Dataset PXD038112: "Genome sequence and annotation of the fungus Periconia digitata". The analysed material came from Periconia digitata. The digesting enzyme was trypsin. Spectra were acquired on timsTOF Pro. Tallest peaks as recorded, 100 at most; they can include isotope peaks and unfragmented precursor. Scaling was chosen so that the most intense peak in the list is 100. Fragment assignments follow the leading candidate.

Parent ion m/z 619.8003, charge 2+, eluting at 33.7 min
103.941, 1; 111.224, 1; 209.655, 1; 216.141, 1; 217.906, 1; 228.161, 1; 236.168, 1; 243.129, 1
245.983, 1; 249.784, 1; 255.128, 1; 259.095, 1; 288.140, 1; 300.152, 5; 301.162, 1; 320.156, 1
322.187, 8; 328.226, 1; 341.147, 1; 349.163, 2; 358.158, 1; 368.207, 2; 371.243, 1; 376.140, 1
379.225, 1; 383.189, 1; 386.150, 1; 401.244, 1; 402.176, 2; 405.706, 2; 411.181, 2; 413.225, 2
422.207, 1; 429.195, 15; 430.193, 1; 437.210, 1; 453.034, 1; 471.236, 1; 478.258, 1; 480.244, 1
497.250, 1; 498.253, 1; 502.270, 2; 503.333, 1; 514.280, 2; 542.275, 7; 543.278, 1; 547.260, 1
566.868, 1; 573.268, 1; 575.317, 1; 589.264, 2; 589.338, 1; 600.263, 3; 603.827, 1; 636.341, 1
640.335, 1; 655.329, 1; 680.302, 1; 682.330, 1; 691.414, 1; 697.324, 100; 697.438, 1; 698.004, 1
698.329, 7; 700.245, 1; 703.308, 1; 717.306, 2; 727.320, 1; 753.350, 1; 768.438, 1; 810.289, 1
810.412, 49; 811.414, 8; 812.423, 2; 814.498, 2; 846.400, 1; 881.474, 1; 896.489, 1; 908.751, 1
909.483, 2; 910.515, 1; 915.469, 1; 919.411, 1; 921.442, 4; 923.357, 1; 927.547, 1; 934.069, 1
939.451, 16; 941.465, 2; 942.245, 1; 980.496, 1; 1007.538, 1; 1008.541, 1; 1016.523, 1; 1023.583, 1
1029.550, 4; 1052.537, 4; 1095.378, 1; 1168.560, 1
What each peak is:
* 300.152 = b3
* 322.187 = y2
* 349.163 = y5++
* 358.158 = internal-DLE
* 405.706 = y6++
* 411.181 = b4-H2O
* 429.195 = b4
* 437.210 = y3
* 514.280 = a5
* 542.275 = b5
* 543.278 = b5 13C
* 600.263 = y4
* 680.302 = y5-NH3
* 697.324 = y5
* 698.329 = y5 13C
* 810.412 = y6
* 811.414 = y6 13C
* 812.423 = y6 13C2
* 921.442 = y7-H2O
* 939.451 = y7
* 1052.537 = y8
Possible sequences:
- ADLELPYDFR	0.99
Elemental formula: C57H83N13O18
Monoisotopic mass: 1237.5979 Da
Precursor error: -9.6 ppm
Share of listed intensity explained: 78%
Bond coverage: 7 of 9
Protein match: Aromatic compound dioxygenase (PDIGIT_LOCUS6111, A0A9W4UBW2)
Position in protein: 282-291
Organism: Periconia digitata
Observed mass: 1237.586 Da
Residues whose order the peaks leave open: A1-D2, F9-R10